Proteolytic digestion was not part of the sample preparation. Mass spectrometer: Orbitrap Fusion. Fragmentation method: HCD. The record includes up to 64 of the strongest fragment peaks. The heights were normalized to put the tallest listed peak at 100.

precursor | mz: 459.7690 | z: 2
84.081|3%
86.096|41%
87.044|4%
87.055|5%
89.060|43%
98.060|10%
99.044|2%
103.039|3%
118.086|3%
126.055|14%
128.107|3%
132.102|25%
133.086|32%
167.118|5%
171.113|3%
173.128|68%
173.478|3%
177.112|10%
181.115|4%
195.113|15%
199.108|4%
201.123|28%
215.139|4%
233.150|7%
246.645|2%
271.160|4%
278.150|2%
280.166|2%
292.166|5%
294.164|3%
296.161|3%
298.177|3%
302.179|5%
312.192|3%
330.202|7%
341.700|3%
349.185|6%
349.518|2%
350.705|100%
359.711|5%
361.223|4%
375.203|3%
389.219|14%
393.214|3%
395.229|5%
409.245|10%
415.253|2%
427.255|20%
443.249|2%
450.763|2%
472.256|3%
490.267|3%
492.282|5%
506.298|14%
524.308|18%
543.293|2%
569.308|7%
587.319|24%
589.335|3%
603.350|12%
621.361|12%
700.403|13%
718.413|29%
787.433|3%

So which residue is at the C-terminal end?
That is leucine or isoleucine (L/I).

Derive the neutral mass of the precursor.
917.523 Da; that is (m/z − 1.00728) times 2.

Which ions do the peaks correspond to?
86.096: imm(L/I), 132.102: y1+, 167.118: internal PP-CO, 171.113: internal PT-CO, 173.128: a2+, 195.113: internal PP, 199.108: internal PT, 201.123: b2+, 215.139: y2-H2O+, 233.150: y2+, 278.150: internal PPT-H2O, 280.166: b3-H2O+, 292.166: internal PPP, 296.161: internal PPT, 298.177: b3+, 312.192: y3-H2O+, 330.202: y3+, 389.219: internal PPPP, 393.214: internal PPPT, 395.229: b4+, 409.245: y4-H2O+, 427.255: y4+, 450.763: p-H2O++, 490.267: internal PPPPT, 492.282: b5+, 506.298: y5-H2O+, 524.308: y5+, 587.319: internal PPPPPT, 589.335: b6+, 603.350: y6-H2O+, 621.361: y6+, 700.403: y7-H2O+, 718.413: y7+, 787.433: b8+

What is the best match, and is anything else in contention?
1. SLPPPPPTL (99%)

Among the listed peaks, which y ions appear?
y1, y2, y3, y4, y5, y6 and y7.

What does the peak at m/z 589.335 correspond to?
The ion b6+ gives the peak at m/z 589.335; it corresponds to the first 6 residues (SLPPPP), charge 1+.

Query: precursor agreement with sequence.
Calculated m/z: 459.7684; error: +1.3 ppm.